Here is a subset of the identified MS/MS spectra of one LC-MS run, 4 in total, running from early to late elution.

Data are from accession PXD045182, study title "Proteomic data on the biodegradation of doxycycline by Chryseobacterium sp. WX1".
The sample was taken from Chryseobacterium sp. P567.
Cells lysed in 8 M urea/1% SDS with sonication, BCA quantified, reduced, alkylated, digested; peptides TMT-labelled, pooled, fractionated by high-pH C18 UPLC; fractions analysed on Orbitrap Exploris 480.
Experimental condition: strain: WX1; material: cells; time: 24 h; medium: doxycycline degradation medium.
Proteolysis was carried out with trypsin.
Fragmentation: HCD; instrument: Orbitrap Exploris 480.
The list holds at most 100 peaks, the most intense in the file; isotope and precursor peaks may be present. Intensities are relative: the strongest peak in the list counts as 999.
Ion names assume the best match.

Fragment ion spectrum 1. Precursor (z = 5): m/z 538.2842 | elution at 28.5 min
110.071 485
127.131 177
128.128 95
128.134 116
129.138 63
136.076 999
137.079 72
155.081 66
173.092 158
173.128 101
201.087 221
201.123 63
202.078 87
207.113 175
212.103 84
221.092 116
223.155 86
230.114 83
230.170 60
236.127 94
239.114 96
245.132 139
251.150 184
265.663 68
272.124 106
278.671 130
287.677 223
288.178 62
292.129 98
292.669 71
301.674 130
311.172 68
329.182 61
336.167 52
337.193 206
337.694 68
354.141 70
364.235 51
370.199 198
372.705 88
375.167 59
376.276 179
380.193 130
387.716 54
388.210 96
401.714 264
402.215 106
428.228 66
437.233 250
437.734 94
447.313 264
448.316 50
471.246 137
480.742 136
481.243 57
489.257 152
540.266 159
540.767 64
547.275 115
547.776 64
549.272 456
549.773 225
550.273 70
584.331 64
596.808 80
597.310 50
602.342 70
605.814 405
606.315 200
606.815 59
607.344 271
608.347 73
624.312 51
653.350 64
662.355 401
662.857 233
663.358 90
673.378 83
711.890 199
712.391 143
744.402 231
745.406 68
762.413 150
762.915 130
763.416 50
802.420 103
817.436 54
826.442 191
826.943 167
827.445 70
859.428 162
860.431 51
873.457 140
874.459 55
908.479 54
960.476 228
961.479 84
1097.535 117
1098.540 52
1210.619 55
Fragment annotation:
| m/z | ion |
|---|---|
| 376.28 | y1 |
| 447.31 | y2 |
| 607.34 | y3 |
| 744.40 | y4 |
| 372.71 | y4^2 |
| 859.43 | y5 |
| 960.48 | y6 |
| 480.74 | y6^2 |
| 1097.54 | y7 |
| 549.27 | y7^2 |
| 1210.62 | y8 |
| 605.81 | y8^2 |
| 662.36 | y9^2 |
| 711.89 | y10^2 |
| 762.41 | y11^2 |
| 826.44 | y13^2 |
| 251.15 | b2 |
| 388.21 | b3 |
| 489.26 | b4 |
| 245.13 | b4^2 |
| 602.34 | b5 |
| 301.67 | b5^2 |
| 673.38 | b6 |
| 337.19 | b6^2 |
| 802.42 | b7 |
| 401.71 | b7^2 |
| 873.46 | b8 |
| 437.23 | b8^2 |
| 547.28 | b10^2 |
| 540.27 | y7-18^2 |
| 596.81 | y8-18^2 |
| 653.35 | y9-18^2 |
| 817.44 | y13-18^2 |
| 370.20 | b3-18 |
| 471.25 | b4-18 |
| 236.13 | b4-18^2 |
| 584.33 | b5-18 |
| 292.67 | b5-18^2 |
| 428.23 | b8-18^2 |
| 624.31 | b12-18^2 |
| 223.16 | a2 |
| 155.08 | internal-AT-18 |
| 173.09 | internal-AT |
| 173.13 | internal-TV-28 |
| 201.09 | internal-AE |
| 201.12 | internal-TV |
| 212.10 | internal-GAT-18 |
| 221.09 | internal-YG |
| 230.11 | internal-GAT |
| 239.11 | internal-HT |
| 272.12 | internal-AEA |
| 292.13 | internal-AYG |
| 329.18 | internal-GATV |
| 354.14 | internal-HTD |
| 364.24 | internal-ILH |
| 110.07 | H immonium |
| 136.08 | Y immonium |
| 230.17 | cleaved tag |
| 127.13 | reporter |
| 128.13 | reporter |
| 128.13 | reporter |
| 129.14 | reporter |
| 137.08 | Y immonium 13C |
| 337.69 | b6^2 13C |
| 402.22 | b7^2 13C |
| 437.73 | b8^2 13C |
| 448.32 | y2 13C |
| 481.24 | y6^2 13C |
| 540.77 | y7-18^2 13C |
| 547.78 | b10^2 13C |
| 549.77 | y7^2 13C |
| 550.27 | y7^2 13C2 |
| 597.31 | y8-18^2 13C |
| 606.32 | y8^2 13C |
| 606.82 | y8^2 13C2 |
| 608.35 | y3 13C |
| 662.86 | y9^2 13C |
| 663.36 | y9^2 13C2 |
| 712.39 | y10^2 13C |
| 745.41 | y4 13C |
| 762.92 | y11^2 13C |
| 763.42 | y11^2 13C2 |
| 826.94 | y13^2 13C |
| 827.45 | y13^2 13C2 |
| 860.43 | y5 13C |
| 874.46 | b8 13C |
| 961.48 | y6 13C |
| 1098.54 | y7 13C |
Putative peptide: HIHTLAEAYGATVILHTDHC[Carbamidomethyl]AK[TMT6plex], 99%
Modifications: carbamidomethylation on C20 and a TMT 6/10/11-plex tag on K22; Matched intensity: 91%; Bond coverage: 20 of 21

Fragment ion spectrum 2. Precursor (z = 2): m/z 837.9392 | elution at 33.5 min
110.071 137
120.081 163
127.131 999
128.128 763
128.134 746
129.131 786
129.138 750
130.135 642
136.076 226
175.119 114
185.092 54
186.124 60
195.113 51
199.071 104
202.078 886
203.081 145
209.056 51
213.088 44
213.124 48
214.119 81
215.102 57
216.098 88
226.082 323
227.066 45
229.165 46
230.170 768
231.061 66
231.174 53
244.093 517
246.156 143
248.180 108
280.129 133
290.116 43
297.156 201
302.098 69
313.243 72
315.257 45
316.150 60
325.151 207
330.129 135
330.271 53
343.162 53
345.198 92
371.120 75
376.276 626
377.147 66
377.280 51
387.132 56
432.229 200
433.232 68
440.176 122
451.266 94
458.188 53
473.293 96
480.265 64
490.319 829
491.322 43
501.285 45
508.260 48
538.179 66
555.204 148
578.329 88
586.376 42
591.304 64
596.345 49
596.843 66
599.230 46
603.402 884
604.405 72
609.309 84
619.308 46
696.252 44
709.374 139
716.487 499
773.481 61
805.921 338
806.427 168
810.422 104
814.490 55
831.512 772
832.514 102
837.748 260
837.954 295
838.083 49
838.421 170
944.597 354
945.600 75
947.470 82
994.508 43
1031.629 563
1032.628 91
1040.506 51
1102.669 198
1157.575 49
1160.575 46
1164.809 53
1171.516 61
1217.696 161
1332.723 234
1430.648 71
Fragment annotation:
| m/z | ion |
|---|---|
| 376.28 | y1 |
| 490.32 | y2 |
| 603.40 | y3 |
| 716.49 | y4 |
| 831.51 | y5 |
| 944.60 | y6 |
| 1031.63 | y7 |
| 1102.67 | y8 |
| 1217.70 | y9 |
| 1332.72 | y10 |
| 244.09 | b2 |
| 343.16 | b3 |
| 458.19 | b4 |
| 473.29 | y2-17 |
| 586.38 | y3-17 |
| 814.49 | y5-17 |
| 226.08 | b2-18 |
| 227.07 | b2-17 |
| 325.15 | b3-18 |
| 440.18 | b4-18 |
| 555.20 | b5-18 |
| 216.10 | a2 |
| 186.12 | internal-NV-28 |
| 214.12 | internal-NV |
| 215.10 | internal-VD |
| 231.06 | internal-DD |
| 302.10 | internal-DDA |
| 316.15 | internal-SLD |
| 330.13 | internal-VDD |
| 230.17 | cleaved tag |
| 127.13 | reporter |
| 128.13 | reporter |
| 128.13 | reporter |
| 129.13 | reporter |
| 129.14 | reporter |
| 130.14 | reporter |
| 231.17 | cleaved tag 13C |
| 377.28 | y1 13C |
| 491.32 | y2 13C |
| 604.41 | y3 13C |
| 832.51 | y5 13C |
| 945.60 | y6 13C |
| 1032.63 | y7 13C |
Putative peptide: ENVDDASLDILNK[TMT6plex], 99%
Modifications: a TMT 6/10/11-plex tag on K13; Matched intensity: 68%; Bond coverage: 11 of 12

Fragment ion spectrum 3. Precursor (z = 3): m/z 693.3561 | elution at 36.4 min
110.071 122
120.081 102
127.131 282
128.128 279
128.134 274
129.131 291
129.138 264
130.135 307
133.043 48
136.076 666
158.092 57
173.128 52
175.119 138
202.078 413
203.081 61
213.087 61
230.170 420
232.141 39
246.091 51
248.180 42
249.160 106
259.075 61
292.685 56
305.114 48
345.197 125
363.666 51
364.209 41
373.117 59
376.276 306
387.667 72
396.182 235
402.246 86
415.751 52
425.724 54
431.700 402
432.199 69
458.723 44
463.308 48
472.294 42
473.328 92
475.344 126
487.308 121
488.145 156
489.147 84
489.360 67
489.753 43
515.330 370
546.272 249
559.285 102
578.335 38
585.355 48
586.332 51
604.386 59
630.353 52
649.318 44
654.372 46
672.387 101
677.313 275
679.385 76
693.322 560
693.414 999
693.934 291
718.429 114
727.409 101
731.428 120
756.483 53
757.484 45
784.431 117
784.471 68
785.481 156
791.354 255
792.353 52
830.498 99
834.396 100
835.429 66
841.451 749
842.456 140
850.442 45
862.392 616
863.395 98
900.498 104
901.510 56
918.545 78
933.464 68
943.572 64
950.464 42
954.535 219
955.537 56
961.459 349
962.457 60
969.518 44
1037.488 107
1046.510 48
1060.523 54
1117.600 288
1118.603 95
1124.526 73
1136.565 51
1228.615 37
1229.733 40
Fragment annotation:
| m/z | ion |
|---|---|
| 175.12 | y1 |
| 232.14 | y2 |
| 402.25 | y4 |
| 515.33 | y5 |
| 630.35 | y6 |
| 727.41 | y7 |
| 364.21 | y7^2 |
| 784.43 | y8 |
| 841.45 | y9 |
| 954.54 | y10 |
| 1117.60 | y11 |
| 345.20 | b1 |
| 546.27 | b3 |
| 677.31 | b4 |
| 791.35 | b5 |
| 862.39 | b6 |
| 961.46 | b7 |
| 1124.53 | b8 |
| 158.09 | y1-17 |
| 649.32 | a4 |
| 834.40 | a6 |
| 933.46 | a7 |
| 213.09 | internal-PD |
| 246.09 | internal-NM |
| 136.08 | Y immonium |
| 230.17 | cleaved tag |
| 127.13 | reporter |
| 128.13 | reporter |
| 128.13 | reporter |
| 129.13 | reporter |
| 129.14 | reporter |
| 130.14 | reporter |
| 792.35 | b5 13C |
| 842.46 | y9 13C |
| 863.40 | b6 13C |
| 955.54 | y10 13C |
| 962.46 | b7 13C |
| 1118.60 | y11 13C |
Putative peptide: [TMT6plex]-N[Deamidated]SNMNAVYLGGPDLGLGR, 98%
Modifications: a TMT 6/10/11-plex tag on the N-terminus and deamidation on N1; Matched intensity: 52%; Bond coverage: 15 of 17; Protein match: Endothelin-converting protein (AOB46_20810, A0A0N0IU25)

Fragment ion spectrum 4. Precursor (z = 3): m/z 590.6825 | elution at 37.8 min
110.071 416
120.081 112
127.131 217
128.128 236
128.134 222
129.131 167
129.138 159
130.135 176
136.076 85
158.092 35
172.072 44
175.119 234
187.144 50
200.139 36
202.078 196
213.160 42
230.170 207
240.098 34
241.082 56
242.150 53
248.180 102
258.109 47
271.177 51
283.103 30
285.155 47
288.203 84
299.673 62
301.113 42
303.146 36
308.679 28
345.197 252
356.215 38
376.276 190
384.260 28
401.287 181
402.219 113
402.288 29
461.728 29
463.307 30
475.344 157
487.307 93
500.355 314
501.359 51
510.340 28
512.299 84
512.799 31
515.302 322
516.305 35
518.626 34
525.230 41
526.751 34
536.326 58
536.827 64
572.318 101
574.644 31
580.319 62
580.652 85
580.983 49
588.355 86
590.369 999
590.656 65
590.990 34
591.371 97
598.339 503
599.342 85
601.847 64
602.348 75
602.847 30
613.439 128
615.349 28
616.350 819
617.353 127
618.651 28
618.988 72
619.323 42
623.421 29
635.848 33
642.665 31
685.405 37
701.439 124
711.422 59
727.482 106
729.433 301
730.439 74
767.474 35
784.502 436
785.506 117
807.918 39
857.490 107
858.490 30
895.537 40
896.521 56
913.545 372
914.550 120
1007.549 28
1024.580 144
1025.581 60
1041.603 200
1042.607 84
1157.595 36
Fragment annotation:
| m/z | ion |
|---|---|
| 175.12 | y1 |
| 288.20 | y2 |
| 401.29 | y3 |
| 500.36 | y4 |
| 613.44 | y5 |
| 727.48 | y6 |
| 784.50 | y7 |
| 913.55 | y8 |
| 1041.60 | y9 |
| 345.20 | b1 |
| 402.22 | b2 |
| 515.30 | b3 |
| 616.35 | b4 |
| 729.43 | b5 |
| 857.49 | b6 |
| 1157.60 | b9 |
| 158.09 | y1-17 |
| 271.18 | y2-17 |
| 384.26 | y3-17 |
| 767.47 | y7-17 |
| 895.54 | y8-18 |
| 896.52 | y8-17 |
| 1024.58 | y9-17 |
| 512.30 | y9-18^2 |
| 598.34 | b4-18 |
| 711.42 | b5-18 |
| 487.31 | a3 |
| 588.36 | a4 |
| 701.44 | a5 |
| 172.07 | internal-GN |
| 213.16 | internal-IV |
| 240.10 | internal-QE-18 |
| 242.15 | internal-IQ |
| 258.11 | internal-QE |
| 283.10 | internal-EGN-18 |
| 285.16 | internal-GNI |
| 301.11 | internal-EGN |
| 230.17 | cleaved tag |
| 127.13 | reporter |
| 128.13 | reporter |
| 128.13 | reporter |
| 129.13 | reporter |
| 129.14 | reporter |
| 130.14 | reporter |
| 402.29 | y3 13C |
| 501.36 | y4 13C |
| 512.80 | y9-18^2 13C |
| 516.31 | b3 13C |
| 599.34 | b4-18 13C |
| 617.35 | b4 13C |
| 730.44 | b5 13C |
| 785.51 | y7 13C |
| 858.49 | b6 13C |
| 914.55 | y8 13C |
| 1025.58 | y9-17 13C |
| 1042.61 | y9 13C |
Putative peptide: [TMT6plex]-N[Deamidated]GITIQEGNIVLIR, 99%
Modifications: a TMT 6/10/11-plex tag on the N-terminus and deamidation on N1; Matched intensity: 67%; Bond coverage: 13 of 13; Protein match: Cyclase family protein (EU348_04620, A0A411DJM9)